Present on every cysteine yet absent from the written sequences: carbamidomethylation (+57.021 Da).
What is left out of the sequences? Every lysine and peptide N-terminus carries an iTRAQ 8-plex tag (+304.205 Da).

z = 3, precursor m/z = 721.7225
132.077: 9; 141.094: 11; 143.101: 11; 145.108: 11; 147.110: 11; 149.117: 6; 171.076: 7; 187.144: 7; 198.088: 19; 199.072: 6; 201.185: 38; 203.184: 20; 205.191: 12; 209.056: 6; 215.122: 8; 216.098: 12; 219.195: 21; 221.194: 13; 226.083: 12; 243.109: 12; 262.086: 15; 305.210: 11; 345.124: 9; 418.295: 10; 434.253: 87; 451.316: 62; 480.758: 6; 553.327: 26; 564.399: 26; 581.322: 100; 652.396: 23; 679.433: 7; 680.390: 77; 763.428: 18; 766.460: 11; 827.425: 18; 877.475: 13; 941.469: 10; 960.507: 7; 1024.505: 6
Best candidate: EFVM[+15.9949]NTINQSDIK (prob. 99%)
Modifications: oxidation on M4
Mass error: -2.1 ppm
Explained intensity: 70%
Order not shown by the fragments: T6-Q9
Matched peaks: 451.316 is y1+, 564.399 is y2+, 679.433 is y3+, 766.460 is y4+, 434.253 is b1+, 581.322 is b2+, 680.390 is b3+, 827.425 is b4+, 941.469 is b5+, 763.428 is b4-CH4SO+, 877.475 is b5-CH4SO+, 1024.505 is b6-H2O+, 553.327 is a2+, 652.396 is a3+, 198.088 is NT-H2O internal, 216.098 is NT internal, 243.109 is NQ internal, 262.086 is M[+15.9949]N internal, 305.210 is intact tag

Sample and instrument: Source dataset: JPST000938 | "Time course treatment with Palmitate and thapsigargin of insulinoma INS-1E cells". The sample originates from Rattus rattus. Sample conditions: material: INS-1E insulinoma cells; strain: INS-1E. Peptides were produced with trypsin as the protease. For these measurements the instrument was LTQ Orbitrap Velos and fragmentation was done by HCD.